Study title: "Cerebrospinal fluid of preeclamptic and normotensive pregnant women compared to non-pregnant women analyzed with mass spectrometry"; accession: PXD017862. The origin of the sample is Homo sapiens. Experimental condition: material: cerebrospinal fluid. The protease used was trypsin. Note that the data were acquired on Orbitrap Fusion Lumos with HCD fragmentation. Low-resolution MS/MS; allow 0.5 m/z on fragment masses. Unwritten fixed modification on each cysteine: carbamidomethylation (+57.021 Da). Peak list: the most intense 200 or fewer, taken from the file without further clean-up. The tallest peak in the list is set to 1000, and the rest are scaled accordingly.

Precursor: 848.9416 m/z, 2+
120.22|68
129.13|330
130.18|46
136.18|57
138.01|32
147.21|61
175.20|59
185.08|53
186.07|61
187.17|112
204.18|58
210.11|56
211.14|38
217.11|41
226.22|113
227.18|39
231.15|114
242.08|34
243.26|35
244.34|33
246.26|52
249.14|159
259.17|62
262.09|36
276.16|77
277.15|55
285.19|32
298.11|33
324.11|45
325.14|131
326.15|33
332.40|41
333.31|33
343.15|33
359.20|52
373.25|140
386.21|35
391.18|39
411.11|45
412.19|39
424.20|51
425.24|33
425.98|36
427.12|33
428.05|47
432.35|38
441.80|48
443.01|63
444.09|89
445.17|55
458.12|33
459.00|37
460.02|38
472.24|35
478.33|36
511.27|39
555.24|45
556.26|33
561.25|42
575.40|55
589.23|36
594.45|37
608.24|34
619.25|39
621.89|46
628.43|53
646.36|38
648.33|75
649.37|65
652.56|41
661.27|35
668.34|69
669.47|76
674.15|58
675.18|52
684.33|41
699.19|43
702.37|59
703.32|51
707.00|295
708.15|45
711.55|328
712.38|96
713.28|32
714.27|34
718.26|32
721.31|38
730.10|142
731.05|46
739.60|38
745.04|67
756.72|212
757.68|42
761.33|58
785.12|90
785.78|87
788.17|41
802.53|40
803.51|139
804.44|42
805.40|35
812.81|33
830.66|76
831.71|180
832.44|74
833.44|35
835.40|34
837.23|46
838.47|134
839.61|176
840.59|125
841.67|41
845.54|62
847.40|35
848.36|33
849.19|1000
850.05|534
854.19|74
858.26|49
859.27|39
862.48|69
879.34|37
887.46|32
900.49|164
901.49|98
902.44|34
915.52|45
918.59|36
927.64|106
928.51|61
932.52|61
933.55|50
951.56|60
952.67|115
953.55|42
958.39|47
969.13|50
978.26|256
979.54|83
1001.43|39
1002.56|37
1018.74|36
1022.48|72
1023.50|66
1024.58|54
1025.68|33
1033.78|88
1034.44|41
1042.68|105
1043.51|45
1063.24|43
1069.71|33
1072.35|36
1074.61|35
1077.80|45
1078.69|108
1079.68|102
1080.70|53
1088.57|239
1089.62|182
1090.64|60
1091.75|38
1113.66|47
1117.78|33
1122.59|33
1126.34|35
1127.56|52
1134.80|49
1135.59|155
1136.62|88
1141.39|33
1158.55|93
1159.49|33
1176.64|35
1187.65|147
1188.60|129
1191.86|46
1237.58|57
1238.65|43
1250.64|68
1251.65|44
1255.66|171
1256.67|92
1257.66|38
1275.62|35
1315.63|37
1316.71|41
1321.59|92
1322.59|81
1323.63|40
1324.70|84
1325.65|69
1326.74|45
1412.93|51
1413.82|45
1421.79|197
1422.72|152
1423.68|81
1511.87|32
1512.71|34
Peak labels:
147.21 y1 +K
246.26 y2 +V
359.20 y3 +L
575.40 y5 +SQ(deam)
803.51 y7 +Q(deam)V
932.52 y8 +E
1237.58 y11 +GTF
1324.70 y12 +S
1421.79 y13 +P
711.55 y13(2+)
276.16 b2 +KF
373.25 b3 +P
1122.59 b10
129.13 y1-H2O
259.17 b2-NH3
432.35 a4
839.61 prec-H2O(2+)
120.22 imm F
804.44 y7 isotope
1238.65 y11 isotope
1325.65 y12 isotope
1422.72 y13 isotope
Leading candidate: KFPSGTFEQ(deam)VSQ(deam)LVK
ID confidence: secure
Alternative assignments: none
Mods: deamidation on Q9 and deamidation on Q12
Formula: C78H121N17O25
Calculated monoisotopic mass: 1695.8720 Da
Precursor mass error: -1.9 ppm
Backbone bonds with an ion: 9 of 14